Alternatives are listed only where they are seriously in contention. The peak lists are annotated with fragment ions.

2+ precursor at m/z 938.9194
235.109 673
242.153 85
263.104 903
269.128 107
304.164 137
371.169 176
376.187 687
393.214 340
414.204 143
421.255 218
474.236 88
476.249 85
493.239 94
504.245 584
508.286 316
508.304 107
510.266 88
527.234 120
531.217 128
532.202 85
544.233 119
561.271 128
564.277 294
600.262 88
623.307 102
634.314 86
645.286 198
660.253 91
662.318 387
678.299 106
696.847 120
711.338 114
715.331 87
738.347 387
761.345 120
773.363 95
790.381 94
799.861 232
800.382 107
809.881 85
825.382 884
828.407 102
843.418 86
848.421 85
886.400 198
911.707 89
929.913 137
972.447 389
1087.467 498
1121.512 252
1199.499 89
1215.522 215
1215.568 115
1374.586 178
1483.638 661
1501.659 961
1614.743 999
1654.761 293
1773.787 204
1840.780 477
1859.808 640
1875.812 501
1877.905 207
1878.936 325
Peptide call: none found
Precursor neutral mass: 1875.824 Da

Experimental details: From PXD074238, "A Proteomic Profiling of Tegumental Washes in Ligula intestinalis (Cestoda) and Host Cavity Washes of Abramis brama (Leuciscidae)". Sample conditions: extract: PBS wash with protease inhibitors. Peptides were generated by digestion with trypsin. The experiment used timsTOF Pro as its mass spectrometer.